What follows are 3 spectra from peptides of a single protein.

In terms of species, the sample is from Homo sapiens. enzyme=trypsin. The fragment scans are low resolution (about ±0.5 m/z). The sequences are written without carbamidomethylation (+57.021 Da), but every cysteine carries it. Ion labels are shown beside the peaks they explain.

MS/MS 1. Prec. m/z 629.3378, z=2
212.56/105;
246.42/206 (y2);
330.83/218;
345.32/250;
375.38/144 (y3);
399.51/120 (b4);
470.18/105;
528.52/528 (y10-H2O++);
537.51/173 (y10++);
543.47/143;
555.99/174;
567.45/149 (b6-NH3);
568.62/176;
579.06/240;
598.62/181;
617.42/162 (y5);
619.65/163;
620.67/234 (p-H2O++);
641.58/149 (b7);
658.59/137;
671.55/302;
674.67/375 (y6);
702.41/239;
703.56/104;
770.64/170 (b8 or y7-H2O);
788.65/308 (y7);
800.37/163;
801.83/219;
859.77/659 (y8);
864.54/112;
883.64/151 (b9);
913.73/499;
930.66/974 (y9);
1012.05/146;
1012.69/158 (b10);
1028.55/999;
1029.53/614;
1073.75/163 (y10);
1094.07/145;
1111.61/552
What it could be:
1. ALE[Methyl]AANGELEVK (prob. 0.90)

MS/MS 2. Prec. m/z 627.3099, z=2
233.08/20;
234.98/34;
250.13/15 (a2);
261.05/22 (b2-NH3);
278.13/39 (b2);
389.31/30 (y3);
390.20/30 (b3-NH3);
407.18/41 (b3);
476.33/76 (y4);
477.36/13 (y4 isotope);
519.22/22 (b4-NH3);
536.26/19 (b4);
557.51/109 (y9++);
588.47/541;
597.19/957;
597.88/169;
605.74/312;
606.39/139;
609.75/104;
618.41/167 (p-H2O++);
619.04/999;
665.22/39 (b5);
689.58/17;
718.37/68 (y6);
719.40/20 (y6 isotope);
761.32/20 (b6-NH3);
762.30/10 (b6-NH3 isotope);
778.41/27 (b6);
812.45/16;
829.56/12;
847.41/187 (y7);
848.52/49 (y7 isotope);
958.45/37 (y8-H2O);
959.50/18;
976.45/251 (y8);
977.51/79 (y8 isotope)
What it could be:
1. [Delta:H(2)C(2)]-NHEEEISTLR (prob. 0.85)

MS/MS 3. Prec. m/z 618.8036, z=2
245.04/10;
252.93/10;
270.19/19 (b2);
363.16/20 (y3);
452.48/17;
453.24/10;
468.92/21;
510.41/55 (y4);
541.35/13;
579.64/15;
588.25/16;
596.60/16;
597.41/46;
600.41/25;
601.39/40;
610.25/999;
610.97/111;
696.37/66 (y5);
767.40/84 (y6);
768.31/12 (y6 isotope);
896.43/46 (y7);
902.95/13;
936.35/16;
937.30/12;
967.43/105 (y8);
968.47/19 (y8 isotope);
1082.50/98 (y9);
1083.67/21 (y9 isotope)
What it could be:
1. [Delta:H(2)C(2)]-KDAEAWFTSR (prob. 0.90)

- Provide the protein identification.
  Keratin, type I cytoskeletal 19 (KRT19, P08727).

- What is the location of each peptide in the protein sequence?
  ALEAANGELEVK (100-111), NHEEEISTLR (217-226), KDAEAWFTSR (265-274).

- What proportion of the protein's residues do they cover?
  8% (32 of 400 residues).